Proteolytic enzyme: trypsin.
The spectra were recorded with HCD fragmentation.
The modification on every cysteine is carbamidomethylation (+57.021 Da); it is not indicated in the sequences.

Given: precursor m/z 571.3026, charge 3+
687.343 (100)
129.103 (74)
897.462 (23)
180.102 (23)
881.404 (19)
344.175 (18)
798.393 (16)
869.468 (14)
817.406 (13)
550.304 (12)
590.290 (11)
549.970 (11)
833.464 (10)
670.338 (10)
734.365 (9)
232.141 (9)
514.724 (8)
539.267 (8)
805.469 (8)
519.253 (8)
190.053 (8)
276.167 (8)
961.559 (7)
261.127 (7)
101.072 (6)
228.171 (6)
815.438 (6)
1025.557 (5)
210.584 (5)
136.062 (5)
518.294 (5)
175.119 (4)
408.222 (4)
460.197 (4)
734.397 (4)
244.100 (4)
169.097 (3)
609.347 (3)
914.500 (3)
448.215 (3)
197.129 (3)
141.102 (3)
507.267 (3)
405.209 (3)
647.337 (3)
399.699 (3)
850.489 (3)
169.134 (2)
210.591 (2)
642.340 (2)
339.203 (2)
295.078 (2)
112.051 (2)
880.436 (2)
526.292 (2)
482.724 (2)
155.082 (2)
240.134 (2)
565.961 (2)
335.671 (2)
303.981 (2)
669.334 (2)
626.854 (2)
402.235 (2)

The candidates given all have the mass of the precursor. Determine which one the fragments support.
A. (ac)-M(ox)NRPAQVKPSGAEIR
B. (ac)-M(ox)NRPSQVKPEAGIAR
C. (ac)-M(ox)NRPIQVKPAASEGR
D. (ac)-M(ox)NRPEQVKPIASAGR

Option C: (ac)-M(ox)NRPIQVKPAASEGR.

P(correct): 0.99
Peak identities: y1 at 175.12, y2 at 232.14, y4 at 448.22, y5 at 519.25, y6 at 590.29, y7 at 687.34, y7++ at 344.18, y8 at 815.44, y8++ at 408.22, y9 at 914.50, y12++ at 626.85, b1 at 190.05, b3 at 460.20, b5 at 670.34, b5++ at 335.67, b6 at 798.39, b6++ at 399.70, b7 at 897.46, b8 at 1025.56, y7-H2O at 669.33, b6-CH4SO at 734.40, b7-CH4SO at 833.46, b7-NH3 at 880.44, b8-CH4SO at 961.56, a5 at 642.34, a7 at 869.47, precursor-CH4SO+++ at 549.97, int PA-CO at 141.10, int PA at 169.10, int VK at 228.17, int PAA at 240.13, int PIQ at 339.20, Q immonium at 101.07, precursor-CH4SO+++ M+1 at 550.30